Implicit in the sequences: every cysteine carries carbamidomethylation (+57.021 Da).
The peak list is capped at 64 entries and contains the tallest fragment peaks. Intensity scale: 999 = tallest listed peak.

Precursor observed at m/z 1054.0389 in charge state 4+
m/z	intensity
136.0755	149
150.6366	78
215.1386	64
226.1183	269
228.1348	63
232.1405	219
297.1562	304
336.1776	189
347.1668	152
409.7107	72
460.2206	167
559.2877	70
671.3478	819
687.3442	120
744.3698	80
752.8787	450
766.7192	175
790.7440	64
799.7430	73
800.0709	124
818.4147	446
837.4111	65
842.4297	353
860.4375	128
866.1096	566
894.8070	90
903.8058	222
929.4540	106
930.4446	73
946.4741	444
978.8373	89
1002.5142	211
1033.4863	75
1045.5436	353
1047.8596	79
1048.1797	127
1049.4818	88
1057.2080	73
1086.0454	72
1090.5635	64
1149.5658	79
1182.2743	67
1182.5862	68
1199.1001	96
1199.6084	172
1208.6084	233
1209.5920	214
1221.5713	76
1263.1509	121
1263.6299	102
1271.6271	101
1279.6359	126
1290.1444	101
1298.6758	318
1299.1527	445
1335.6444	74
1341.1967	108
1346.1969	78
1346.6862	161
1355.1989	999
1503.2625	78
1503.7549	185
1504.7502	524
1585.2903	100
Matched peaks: 232.1405 -> y2 +GR; 347.1668 -> y3 +D; 671.3478 -> y6 +PQV; 336.1776 -> y6²⁺; 818.4147 -> y7 +F; 409.7107 -> y7²⁺; 946.4741 -> y8 +Q; 1045.5436 -> y9 +V; 1208.6084 -> y10 +Y; 1279.6359 -> y11 +A; 1504.7502 -> y13 +PQ; 752.8787 -> y13²⁺; 1149.5658 -> b19²⁺; 766.7192 -> b19³⁺; 1199.1001 -> b20²⁺ +V; 799.7430 -> b20³⁺; 1263.1509 -> b21²⁺ +Q; 842.4297 -> b21³⁺; 866.1096 -> b22³⁺ +A; 1355.1989 -> b23²⁺ +L; 903.8058 -> b23³⁺; 978.8373 -> b25³⁺ +PQ; 1503.2625 -> b26²⁺ +A; 1002.5142 -> b26³⁺; 929.4540 -> y8-NH3; 744.3698 -> y13-NH3²⁺; 1290.1444 -> b22-NH3²⁺; 1346.1969 -> b23-H2O²⁺; 1346.6862 -> b23-NH3²⁺; 215.1386 -> a2; 226.1183 -> int PQ; 228.1348 -> int QV; 297.1562 -> int PQA; 460.2206 -> int PQAY; 559.2877 -> int PQAYV; 687.3442 -> int PQAYVQ; 136.0755 -> immonium Y; 800.0709 -> b20³⁺ 13C; 1199.6084 -> b20²⁺ 13C; 1503.7549 -> b26²⁺ 13C
Proposed sequence: EIEEEIQSHRPLIESLHEQVQALPQAYVQFPQVDGR 0.90
PTMs: none | Mass error: +0.6 ppm | Bonds covered: 13 of 35 | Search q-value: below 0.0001

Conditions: The sample was obtained from Scophthalmus maximus. Recorded for this sample: material: liver lipid droplets; time: 48 hours post-injection; treatment: PBS injection (control). Proteolytic enzyme: trypsin. Acquired on Q Exactive HF with HCD.